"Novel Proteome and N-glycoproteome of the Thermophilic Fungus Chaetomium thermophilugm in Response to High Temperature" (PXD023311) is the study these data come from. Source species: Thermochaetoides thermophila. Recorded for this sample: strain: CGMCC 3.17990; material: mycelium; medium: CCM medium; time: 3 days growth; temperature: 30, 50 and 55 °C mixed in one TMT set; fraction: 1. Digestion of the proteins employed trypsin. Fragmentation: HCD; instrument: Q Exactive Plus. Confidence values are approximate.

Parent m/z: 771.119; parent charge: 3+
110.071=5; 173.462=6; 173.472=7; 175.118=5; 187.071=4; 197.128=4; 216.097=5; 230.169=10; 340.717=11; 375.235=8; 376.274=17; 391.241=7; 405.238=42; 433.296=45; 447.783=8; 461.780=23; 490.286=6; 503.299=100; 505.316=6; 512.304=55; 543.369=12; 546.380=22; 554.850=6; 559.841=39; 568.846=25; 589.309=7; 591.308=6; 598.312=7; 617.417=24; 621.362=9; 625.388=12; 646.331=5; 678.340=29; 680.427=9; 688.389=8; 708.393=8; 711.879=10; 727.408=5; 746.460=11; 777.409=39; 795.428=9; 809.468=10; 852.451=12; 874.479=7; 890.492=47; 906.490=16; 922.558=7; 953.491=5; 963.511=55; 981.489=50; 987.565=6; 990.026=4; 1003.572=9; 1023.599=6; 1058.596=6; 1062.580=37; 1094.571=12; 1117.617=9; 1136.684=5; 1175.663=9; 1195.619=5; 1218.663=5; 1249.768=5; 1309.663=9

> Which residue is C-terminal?
Lysine (K)

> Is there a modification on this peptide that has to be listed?
Yes, the following: a TMT 6/10/11-plex tag on the N-terminus, carbamidomethylation on C12 and a TMT 6/10/11-plex tag on K17.

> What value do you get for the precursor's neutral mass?
M = (m/z − 1.00728) × 3 = 2310.335 Da.

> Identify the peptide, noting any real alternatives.
(tmt)-SLIHEITLIVGC(cam)EALGK(tmt)
ID confidence: near certain, 99%

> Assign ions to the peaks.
[(110.071, "imm(H)"), (230.169, "cleaved tag"), (340.717, "b4++"), (376.274, "y1"), (405.238, "b5++"), (433.296, "y2"), (461.780, "b6++"), (503.299, "b7-H2O++"), (512.304, "b7++"), (543.369, "b3"), (546.380, "y3"), (559.841, "b8-H2O++"), (568.846, "b8++"), (617.417, "y4"), (625.388, "b9++"), (680.427, "b4"), (746.460, "y5"), (809.468, "b5"), (874.479, "b14-H2O++"), (906.490, "y6"), (922.558, "b6"), (963.511, "y7"), (1023.599, "b7"), (1062.580, "y8"), (1136.684, "b8"), (1175.663, "y9"), (1249.768, "b9")]
Further peaks fit a co-eluting peptide: (tmt)-FLMSSGELTNILVSTDVTR [z=3] - y1 175.118, y3 375.235, y5 591.308, b3 621.362, y6 678.340, b4 708.393, y7 777.409, b5 795.428, b6 852.451, y8 890.492, b7 981.489, y9 1003.572, b8 1094.571, y10 1117.617, b9 1195.619, y11 1218.663, b10 1309.663